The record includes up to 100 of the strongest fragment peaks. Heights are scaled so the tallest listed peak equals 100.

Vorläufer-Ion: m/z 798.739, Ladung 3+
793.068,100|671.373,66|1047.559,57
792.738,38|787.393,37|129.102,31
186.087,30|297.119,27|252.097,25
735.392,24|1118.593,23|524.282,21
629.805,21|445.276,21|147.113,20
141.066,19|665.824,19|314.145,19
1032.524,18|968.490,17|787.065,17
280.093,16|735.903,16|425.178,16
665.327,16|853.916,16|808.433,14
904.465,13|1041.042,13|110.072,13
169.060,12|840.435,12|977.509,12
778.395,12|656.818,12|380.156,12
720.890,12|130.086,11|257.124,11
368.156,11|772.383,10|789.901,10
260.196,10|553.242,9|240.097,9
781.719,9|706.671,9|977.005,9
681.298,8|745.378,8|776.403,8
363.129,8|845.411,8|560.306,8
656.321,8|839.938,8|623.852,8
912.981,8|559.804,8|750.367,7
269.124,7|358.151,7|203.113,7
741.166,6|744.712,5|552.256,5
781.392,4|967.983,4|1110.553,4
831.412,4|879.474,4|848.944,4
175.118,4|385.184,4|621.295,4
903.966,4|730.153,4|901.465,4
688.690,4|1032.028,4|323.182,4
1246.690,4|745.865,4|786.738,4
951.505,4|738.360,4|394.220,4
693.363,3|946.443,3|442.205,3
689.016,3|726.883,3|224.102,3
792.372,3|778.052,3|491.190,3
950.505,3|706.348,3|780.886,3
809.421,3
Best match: [Carbamidomethyl]-QQQQQQQGHKAPAAHPEGQLK, 65%
Fragment matches: 110.072 imm. H, 129.102 y1-H2O, 130.086 y1-NH3, 147.113 y1, 186.087 b1, 257.124 internal-QQ, 260.196 y2, 297.119 b2-NH3, 314.145 b2, 323.182 internal-GHK, 385.184 internal-QQQ, 394.220 internal-GHKA, 425.178 b3-NH3, 442.205 b3, 445.276 y4, 524.282 y10^2, 552.256 b4-H2O, 553.242 b4-NH3, 559.804 y11^2, 560.306 y11^2 M+1, 623.852 y12^2, 629.805 b10-H2O^2, 665.327 b11-H2O^2, 665.824 b11-NH3^2, 671.373 y6, 681.298 b5-NH3, 720.890 y14^2, 776.403 y15-NH3^2, 792.738 precursor-H2O^3, 793.068 precursor-NH3^3, 808.433 y7, 839.938 y16-H2O^2, 840.435 y16-NH3^2, 848.944 y16^2, 853.916 b15-NH3^2, 879.474 y8, 903.966 y17-H2O^2, 904.465 y17-NH3^2, 912.981 y17^2, 950.505 y9, 951.505 y9 M+1, 968.490 y18-NH3^2, 977.005 y18^2, 977.509 y18^2 M+1, 1032.028 y19-H2O^2, 1032.524 y19-NH3^2, 1041.042 y19^2, 1047.559 y10, 1118.593 y11, 1246.690 y12

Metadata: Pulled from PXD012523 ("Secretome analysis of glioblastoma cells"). Taxon: Homo sapiens. The study asks which proteins glioblastoma cells secrete under hypoxia in a PERK-dependent way. Conditioned serum-free media from LN308 cells were collected after 72 h under hypoxia or normoxia, with or without the PERK inhibitor GSK2606414, and analysed by label-free shotgun proteomics. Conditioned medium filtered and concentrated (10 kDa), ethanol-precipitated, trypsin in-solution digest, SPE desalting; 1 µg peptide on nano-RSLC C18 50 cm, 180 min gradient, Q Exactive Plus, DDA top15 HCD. The sample: strain: LN308 glioblastoma cell line; material: conditioned medium (secretome); medium: serum-free DMEM; extract: ethanol-precipitated proteins, tryptic digest. Proteolysis was carried out with trypsin. Fragmentation: HCD.